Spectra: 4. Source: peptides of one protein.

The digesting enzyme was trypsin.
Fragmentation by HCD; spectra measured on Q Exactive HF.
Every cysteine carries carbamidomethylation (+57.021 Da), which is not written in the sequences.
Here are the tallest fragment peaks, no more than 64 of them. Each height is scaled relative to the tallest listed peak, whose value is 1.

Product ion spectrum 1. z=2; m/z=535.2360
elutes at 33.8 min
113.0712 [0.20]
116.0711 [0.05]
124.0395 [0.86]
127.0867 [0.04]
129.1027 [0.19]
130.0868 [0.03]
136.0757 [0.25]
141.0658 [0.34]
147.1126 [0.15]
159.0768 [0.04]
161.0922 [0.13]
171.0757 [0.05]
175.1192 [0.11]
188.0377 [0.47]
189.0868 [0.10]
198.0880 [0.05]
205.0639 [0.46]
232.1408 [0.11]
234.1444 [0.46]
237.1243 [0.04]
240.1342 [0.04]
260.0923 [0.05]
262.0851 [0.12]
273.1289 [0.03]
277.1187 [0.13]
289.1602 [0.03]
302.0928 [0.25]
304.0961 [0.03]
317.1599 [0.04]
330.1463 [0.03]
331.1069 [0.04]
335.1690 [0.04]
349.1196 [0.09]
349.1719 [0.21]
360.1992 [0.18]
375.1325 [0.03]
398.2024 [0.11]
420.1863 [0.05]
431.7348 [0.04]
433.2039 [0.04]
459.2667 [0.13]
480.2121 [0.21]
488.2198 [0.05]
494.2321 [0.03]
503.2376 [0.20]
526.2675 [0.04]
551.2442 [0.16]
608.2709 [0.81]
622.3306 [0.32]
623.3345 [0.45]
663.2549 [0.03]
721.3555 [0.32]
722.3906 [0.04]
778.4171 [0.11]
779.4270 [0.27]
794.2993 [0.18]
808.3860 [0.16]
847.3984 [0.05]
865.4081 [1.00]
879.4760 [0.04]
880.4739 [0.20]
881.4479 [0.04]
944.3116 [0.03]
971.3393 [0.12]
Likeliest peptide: GM(+15.99)GSLGAMDSK 99%
Annotated peaks:
113.0712 [0.20] unknown
116.0711 [0.05] unknown
124.0395 [0.86] unknown
127.0867 [0.04] unknown
129.1027 [0.19] y1-H2O
130.0868 [0.03] y1-NH3
136.0757 [0.25] unknown
141.0658 [0.34] b2-CH4SO
147.1126 [0.15] y1
159.0768 [0.04] unknown
161.0922 [0.13] unknown
171.0757 [0.05] unknown
175.1192 [0.11] unknown
188.0377 [0.47] unknown
189.0868 [0.10] unknown
198.0880 [0.05] b3-CH4SO
205.0639 [0.46] b2
232.1408 [0.11] unknown
234.1444 [0.46] y2
237.1243 [0.04] unknown
240.1342 [0.04] unknown
260.0923 [0.05] unknown
262.0851 [0.12] b3
273.1289 [0.03] unknown
277.1187 [0.13] unknown
289.1602 [0.03] unknown
302.0928 [0.25] unknown
304.0961 [0.03] unknown
317.1599 [0.04] unknown
330.1463 [0.03] unknown
331.1069 [0.04] b4-H2O
335.1690 [0.04] unknown
349.1196 [0.09] b4
349.1719 [0.21] y3
360.1992 [0.18] unknown
375.1325 [0.03] int. GAMD
398.2024 [0.11] b5-CH4SO
420.1863 [0.05] unknown
431.7348 [0.04] unknown
433.2039 [0.04] y9 2+
459.2667 [0.13] unknown
480.2121 [0.21] y4
488.2198 [0.05] unknown
494.2321 [0.03] unknown
503.2376 [0.20] prec-CH4SO 2+
526.2675 [0.04] unknown
551.2442 [0.16] y5
608.2709 [0.81] y6
622.3306 [0.32] unknown
623.3345 [0.45] unknown
663.2549 [0.03] unknown
721.3555 [0.32] y7
722.3906 [0.04] unknown
778.4171 [0.11] unknown
779.4270 [0.27] unknown
794.2993 [0.18] unknown
808.3860 [0.16] y8
847.3984 [0.05] y9-H2O
865.4081 [1.00] y9
879.4760 [0.04] unknown
880.4739 [0.20] unknown
881.4479 [0.04] unknown
944.3116 [0.03] unknown
971.3393 [0.12] unknown

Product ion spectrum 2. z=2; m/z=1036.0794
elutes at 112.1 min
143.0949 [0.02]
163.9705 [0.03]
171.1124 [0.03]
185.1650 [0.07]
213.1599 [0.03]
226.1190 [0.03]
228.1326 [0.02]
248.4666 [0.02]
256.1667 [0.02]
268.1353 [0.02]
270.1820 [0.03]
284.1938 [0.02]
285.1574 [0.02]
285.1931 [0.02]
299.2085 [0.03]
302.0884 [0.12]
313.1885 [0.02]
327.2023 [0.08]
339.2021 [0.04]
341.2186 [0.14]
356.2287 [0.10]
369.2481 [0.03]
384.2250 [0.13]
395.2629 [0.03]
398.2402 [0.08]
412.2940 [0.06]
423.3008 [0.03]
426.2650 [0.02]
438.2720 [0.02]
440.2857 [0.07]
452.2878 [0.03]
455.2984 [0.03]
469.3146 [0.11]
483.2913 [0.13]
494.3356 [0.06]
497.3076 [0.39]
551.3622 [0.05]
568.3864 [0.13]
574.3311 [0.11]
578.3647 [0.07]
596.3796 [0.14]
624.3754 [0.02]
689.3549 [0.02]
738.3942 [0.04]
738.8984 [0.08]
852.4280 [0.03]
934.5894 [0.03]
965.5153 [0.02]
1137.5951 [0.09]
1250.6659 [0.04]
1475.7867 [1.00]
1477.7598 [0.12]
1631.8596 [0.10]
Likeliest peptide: IVAGVGVPQLTAIYDAASVAR 99%
Annotated peaks:
143.0949 [0.02] unknown
163.9705 [0.03] unknown
171.1124 [0.03] int. VA
185.1650 [0.07] a2
213.1599 [0.03] b2
226.1190 [0.03] int. PQ
228.1326 [0.02] int. VAG
248.4666 [0.02] unknown
256.1667 [0.02] int. VGV
268.1353 [0.02] unknown
270.1820 [0.03] unknown
284.1938 [0.02] b3
285.1574 [0.02] int. AGVG
285.1931 [0.02] unknown
299.2085 [0.03] unknown
302.0884 [0.12] unknown
313.1885 [0.02] int. GVGV
327.2023 [0.08] int. VAGV
339.2021 [0.04] int. PQL
341.2186 [0.14] b4
356.2287 [0.10] unknown
369.2481 [0.03] unknown
384.2250 [0.13] unknown
395.2629 [0.03] unknown
398.2402 [0.08] unknown
412.2940 [0.06] a5
423.3008 [0.03] unknown
426.2650 [0.02] unknown
438.2720 [0.02] int. VPQL
440.2857 [0.07] b5
452.2878 [0.03] unknown
455.2984 [0.03] unknown
469.3146 [0.11] a6
483.2913 [0.13] unknown
494.3356 [0.06] unknown
497.3076 [0.39] b6
551.3622 [0.05] unknown
568.3864 [0.13] a7
574.3311 [0.11] y6
578.3647 [0.07] b7-H2O
596.3796 [0.14] b7
624.3754 [0.02] int. PQLTAI
689.3549 [0.02] y7
738.3942 [0.04] y14 2+
738.8984 [0.08] unknown
852.4280 [0.03] y8
934.5894 [0.03] b10
965.5153 [0.02] y9
1137.5951 [0.09] y11
1250.6659 [0.04] y12
1475.7867 [1.00] y14
1477.7598 [0.12] unknown
1631.8596 [0.10] y16

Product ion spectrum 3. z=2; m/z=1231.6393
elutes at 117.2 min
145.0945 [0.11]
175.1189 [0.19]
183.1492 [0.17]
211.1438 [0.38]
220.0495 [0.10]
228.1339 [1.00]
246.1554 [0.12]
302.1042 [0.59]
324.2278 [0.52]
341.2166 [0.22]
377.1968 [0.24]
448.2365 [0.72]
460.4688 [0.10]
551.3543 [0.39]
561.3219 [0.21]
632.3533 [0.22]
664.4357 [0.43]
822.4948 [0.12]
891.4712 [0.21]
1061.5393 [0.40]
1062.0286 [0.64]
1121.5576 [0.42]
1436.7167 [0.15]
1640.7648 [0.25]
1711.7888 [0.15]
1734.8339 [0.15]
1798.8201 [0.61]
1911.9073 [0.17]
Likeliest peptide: LNIPIISAGM(+15.99)DTVTESATAIAMAR 99%
Annotated peaks:
145.0945 [0.11] unknown
175.1189 [0.19] y1
183.1492 [0.17] int. IP-CO
211.1438 [0.38] int. IP
220.0495 [0.10] unknown
228.1339 [1.00] b2
246.1554 [0.12] y2
302.1042 [0.59] unknown
324.2278 [0.52] int. IPI
341.2166 [0.22] b3
377.1968 [0.24] y3
448.2365 [0.72] y4
460.4688 [0.10] unknown
551.3543 [0.39] b5
561.3219 [0.21] y5
632.3533 [0.22] y6
664.4357 [0.43] b6
822.4948 [0.12] b8
891.4712 [0.21] y9
1061.5393 [0.40] y21 2+
1062.0286 [0.64] unknown
1121.5576 [0.42] y11
1436.7167 [0.15] y14
1640.7648 [0.25] y16
1711.7888 [0.15] y17
1734.8339 [0.15] y18-CH4SO
1798.8201 [0.61] y18
1911.9073 [0.17] y19

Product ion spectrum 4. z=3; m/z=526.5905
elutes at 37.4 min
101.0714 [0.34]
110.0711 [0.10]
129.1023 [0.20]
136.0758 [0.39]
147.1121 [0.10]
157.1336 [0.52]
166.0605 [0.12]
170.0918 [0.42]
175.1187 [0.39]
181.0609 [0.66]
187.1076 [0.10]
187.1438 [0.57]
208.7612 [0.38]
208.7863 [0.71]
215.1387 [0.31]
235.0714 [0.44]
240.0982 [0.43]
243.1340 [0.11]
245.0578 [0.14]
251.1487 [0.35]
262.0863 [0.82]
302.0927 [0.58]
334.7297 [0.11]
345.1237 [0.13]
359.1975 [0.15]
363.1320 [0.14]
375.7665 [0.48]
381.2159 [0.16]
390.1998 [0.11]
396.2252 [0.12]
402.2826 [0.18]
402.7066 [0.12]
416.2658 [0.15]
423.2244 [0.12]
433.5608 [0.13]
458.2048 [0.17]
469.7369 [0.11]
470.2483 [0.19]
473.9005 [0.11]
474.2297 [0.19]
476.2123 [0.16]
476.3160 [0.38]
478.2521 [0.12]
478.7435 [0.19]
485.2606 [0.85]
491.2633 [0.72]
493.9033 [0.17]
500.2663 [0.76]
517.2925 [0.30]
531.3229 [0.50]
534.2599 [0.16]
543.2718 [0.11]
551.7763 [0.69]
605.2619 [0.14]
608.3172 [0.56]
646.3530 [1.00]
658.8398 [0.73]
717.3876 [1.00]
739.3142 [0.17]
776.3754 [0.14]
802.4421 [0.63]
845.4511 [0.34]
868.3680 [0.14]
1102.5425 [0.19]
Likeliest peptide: NM(+15.99)TIEQQADEVRK 99%
Annotated peaks:
101.0714 [0.34] imm(Q)
110.0711 [0.10] unknown
129.1023 [0.20] y1-H2O
136.0758 [0.39] unknown
147.1121 [0.10] y1
157.1336 [0.52] unknown
166.0605 [0.12] unknown
170.0918 [0.42] unknown
175.1187 [0.39] unknown
181.0609 [0.66] unknown
187.1076 [0.10] unknown
187.1438 [0.57] unknown
208.7612 [0.38] unknown
208.7863 [0.71] unknown
215.1387 [0.31] unknown
235.0714 [0.44] unknown
240.0982 [0.43] unknown
243.1340 [0.11] unknown
245.0578 [0.14] b2-NH3
251.1487 [0.35] unknown
262.0863 [0.82] b2
302.0927 [0.58] unknown
334.7297 [0.11] unknown
345.1237 [0.13] b3-H2O
359.1975 [0.15] y6 2+
363.1320 [0.14] b3
375.7665 [0.48] unknown
381.2159 [0.16] unknown
390.1998 [0.11] unknown
396.2252 [0.12] unknown
402.2826 [0.18] y3
402.7066 [0.12] unknown
416.2658 [0.15] unknown
423.2244 [0.12] y7 2+
433.5608 [0.13] unknown
458.2048 [0.17] b4-H2O
469.7369 [0.11] unknown
470.2483 [0.19] unknown
473.9005 [0.11] unknown
474.2297 [0.19] unknown
476.2123 [0.16] b4
476.3160 [0.38] unknown
478.2521 [0.12] y8-H2O 2+
478.7435 [0.19] y8-NH3 2+
485.2606 [0.85] unknown
491.2633 [0.72] unknown
493.9033 [0.17] unknown
500.2663 [0.76] unknown
517.2925 [0.30] unknown
531.3229 [0.50] y4
534.2599 [0.16] unknown
543.2718 [0.11] y9-NH3 2+
551.7763 [0.69] y9 2+
605.2619 [0.14] b5
608.3172 [0.56] y10 2+
646.3530 [1.00] y5
658.8398 [0.73] y11 2+
717.3876 [1.00] y6
739.3142 [0.17] unknown
776.3754 [0.14] unknown
802.4421 [0.63] unknown
845.4511 [0.34] y7
868.3680 [0.14] unknown
1102.5425 [0.19] y9

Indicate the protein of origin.
Inosine-5'-monophosphate dehydrogenase (guaB, A0A3Q8CZ81, Liquorilactobacillus hordei).

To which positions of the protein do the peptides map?
LNIPIISAGMDTVTESATAIAMAR (44-67), NMTIEQQADEVRK (77-89), IVAGVGVPQLTAIYDAASVAR (314-334), GMGSLGAMDSK (392-402).

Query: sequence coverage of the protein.
The peptides cover 69 of the 494 residues, i.e. 14%.